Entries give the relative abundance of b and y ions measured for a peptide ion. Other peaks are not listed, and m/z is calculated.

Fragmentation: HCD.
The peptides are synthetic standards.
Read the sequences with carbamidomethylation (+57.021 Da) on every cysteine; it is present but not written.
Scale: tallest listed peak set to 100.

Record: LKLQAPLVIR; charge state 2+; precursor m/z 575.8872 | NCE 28
175.119 = 5 <y1> / 242.186 = 41 <b2> / 288.203 = 2 <y2> / 299.208 = 1 <y5²⁺>
355.270 = 17 <b3> / 387.271 = 1 <y3> / 398.756 = 1 <y7²⁺> / 455.298 = 3 <y8²⁺>
483.329 = 5 <b4> / 500.355 = 1 <y4> / 519.345 = 40 <y9²⁺> / 554.366 = 8 <b5>
597.408 = 41 <y5> / 651.419 = 1 <b6> / 668.445 = 39 <y6> / 764.503 = 1 <b7>
796.504 = 53 <y7> / 863.571 = 2 <b8> / 909.588 = 100 <y8> / 976.655 = 1 <b9>
1037.683 = 1 <y9>

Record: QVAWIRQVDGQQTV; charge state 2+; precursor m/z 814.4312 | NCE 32
118.086 = 28 <y1> / 219.134 = 85 <y2> / 228.134 = 99 <b2> / 299.171 = 84 <b3>
347.193 = 25 <y3> / 485.251 = 25 <b4> / 577.309 = 12 <b10²⁺> / 598.335 = 8 <b5>
641.339 = 18 <b11²⁺> / 705.368 = 9 <b12²⁺> / 754.436 = 35 <b6> / 755.892 = 7 <b13²⁺>
882.494 = 27 <b7> / 981.563 = 59 <b8> / 1030.528 = 72 <y9> / 1096.590 = 100 <b9>
1143.612 = 46 <y10> / 1153.611 = 38 <b10> / 1281.670 = 99 <b11> / 1329.691 = 50 <y11>
1400.728 = 86 <y12> / 1409.728 = 23 <b12>

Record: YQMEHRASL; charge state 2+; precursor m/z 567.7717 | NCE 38
110.071 = 7 <imm. H> / 132.102 = 3 <y1> / 219.134 = 4 <y2> / 292.129 = 36 <b2>
292.169 = 6 <y5²⁺> / 356.690 = 1 <y6²⁺> / 422.211 = 3 <y7²⁺> / 423.190 = 3 <b6²⁺>
446.272 = 17 <y4> / 486.240 = 1 <y8²⁺> / 583.331 = 65 <y5> / 712.374 = 40 <y6>
843.414 = 100 <y7> / 845.372 = 1 <b6> / 971.473 = 13 <y8>

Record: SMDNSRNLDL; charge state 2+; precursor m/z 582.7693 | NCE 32
132.102 = 22 <y1> / 219.080 = 22 <b2> / 247.129 = 18 <y2> / 334.107 = 9 <b3>
517.222 = 2 <b9²⁺> / 630.357 = 8 <y5> / 691.283 = 6 <b6> / 717.389 = 17 <y6>
805.326 = 19 <b7> / 831.432 = 32 <y7> / 918.410 = 13 <b8> / 946.459 = 100 <y8>
1077.499 = 2 <y9>

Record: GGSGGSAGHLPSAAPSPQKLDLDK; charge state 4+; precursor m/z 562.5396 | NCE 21
115.050 = 9 <b2> / 147.113 = 2 <y1> / 202.082 = 18 <b3> / 259.104 = 6 <b4>
262.140 = 1 <y2> / 316.125 = 4 <b5> / 375.224 = 3 <y3> / 380.880 = 1 <y10³⁺>
391.183 = 4 <b10²⁺> / 403.157 = 2 <b6> / 439.709 = 1 <b11²⁺> / 474.194 = 1 <b7>
478.774 = 4 <y8²⁺> / 483.225 = 1 <b12²⁺> / 489.600 = 41 <y14³⁺> / 518.744 = 1 <b13²⁺>
527.294 = 4 <y15³⁺> / 570.817 = 13 <y10²⁺> / 572.981 = 1 <y16³⁺> / 591.988 = 19 <y17³⁺>
603.335 = 1 <y5> / 606.335 = 3 <y11²⁺> / 615.667 = 24 <y18³⁺> / 641.854 = 4 <y12²⁺>
644.678 = 33 <y19³⁺> / 646.305 = 1 <b16²⁺> / 663.685 = 77 <y20³⁺> / 668.275 = 3 <b9>
682.692 = 100 <y21³⁺> / 685.370 = 7 <y13²⁺> / 701.015 = 1 <b23³⁺> / 711.703 = 42 <y22³⁺>
731.430 = 1 <y6> / 733.896 = 59 <y14²⁺> / 781.359 = 5 <b10> / 790.438 = 3 <y15²⁺>
859.488 = 1 <y7> / 887.478 = 1 <y17²⁺> / 956.541 = 1 <y8> / 1107.518 = 1 <b14>
1140.626 = 1 <y10>

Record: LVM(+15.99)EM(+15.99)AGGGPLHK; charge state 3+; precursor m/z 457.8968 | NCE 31
147.113 = 42 <y1> / 213.160 = 40 <b2> / 247.658 = 7 <y4²⁺> / 276.169 = 12 <y5²⁺>
284.172 = 48 <y2> / 304.679 = 19 <y6²⁺> / 333.190 = 26 <y7²⁺> / 360.195 = 12 <b3>
368.709 = 8 <y8²⁺> / 397.256 = 4 <y3> / 442.226 = 19 <y9²⁺> / 489.238 = 31 <b4>
494.309 = 19 <y4> / 506.748 = 20 <y10²⁺> / 551.330 = 21 <y5> / 580.265 = 100 <y11²⁺>
608.352 = 60 <y6> / 629.800 = 38 <y12²⁺> / 636.273 = 36 <b5> / 665.373 = 84 <y7>
736.410 = 52 <y8> / 878.375 = 3 <b9> / 883.445 = 15 <y9> / 1012.488 = 11 <y10>

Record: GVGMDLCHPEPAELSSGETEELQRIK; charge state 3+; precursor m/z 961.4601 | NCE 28
147.113 = 9 <y1> / 157.097 = 10 <b2> / 214.119 = 17 <b3> / 260.197 = 5 <y2>
416.298 = 16 <y3> / 460.186 = 8 <b5> / 508.790 = 18 <y8²⁺> / 544.357 = 16 <y4>
573.312 = 6 <y9²⁺> / 601.822 = 15 <y10²⁺> / 645.338 = 16 <y11²⁺> / 657.441 = 21 <y5>
688.854 = 19 <y12²⁺> / 697.297 = 20 <b13²⁺> / 733.301 = 6 <b7> / 745.396 = 17 <y13²⁺>
753.839 = 11 <b14²⁺> / 786.483 = 24 <y6> / 797.355 = 5 <b15²⁺> / 869.382 = 5 <b17²⁺>
870.360 = 46 <b8> / 893.963 = 42 <y16²⁺> / 915.526 = 16 <y7> / 958.484 = 5 <y17²⁺>
1007.010 = 100 <y18²⁺> / 1016.573 = 39 <y8> / 1075.540 = 31 <y19²⁺> / 1096.455 = 26 <b10>
1113.470 = 5 <b21²⁺> / 1145.616 = 13 <y9> / 1155.555 = 21 <y20²⁺> / 1202.638 = 30 <y10>
1212.097 = 9 <y21²⁺> / 1264.545 = 6 <b12> / 1269.611 = 14 <y22²⁺> / 1289.670 = 33 <y11>
1312.092 = 7 <b24²⁺> / 1363.642 = 17 <y24²⁺> / 1376.702 = 38 <y12> / 1393.588 = 24 <b13>
1489.786 = 10 <y13> / 1506.672 = 13 <b14> / 1786.918 = 5 <y16>

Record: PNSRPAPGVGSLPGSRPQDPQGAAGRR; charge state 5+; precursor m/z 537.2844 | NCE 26
130.085 = 1 <y3³⁺> / 175.119 = 3 <y1> / 212.103 = 5 <b2> / 312.167 = 4 <b6²⁺>
360.693 = 2 <b7²⁺> / 389.204 = 12 <b8²⁺> / 406.728 = 79 <y8²⁺> / 438.738 = 13 <b9²⁺>
455.236 = 3 <b4> / 467.249 = 6 <b10²⁺> / 484.919 = 2 <y14³⁺> / 510.765 = 19 <b11²⁺>
517.270 = 100 <y15³⁺> / 528.271 = 11 <y10²⁺> / 554.964 = 7 <y16³⁺> / 567.307 = 11 <b12²⁺>
576.797 = 2 <y11²⁺> / 583.975 = 12 <y17³⁺> / 602.982 = 60 <y18³⁺> / 623.326 = 9 <b6>
624.322 = 24 <b19³⁺> / 636.005 = 5 <y19³⁺> / 655.012 = 11 <y20³⁺> / 687.363 = 5 <y21³⁺>
775.401 = 4 <y15²⁺> / 777.400 = 8 <b8> / 876.469 = 2 <b9> / 1020.522 = 3 <b11>
1133.606 = 2 <b12>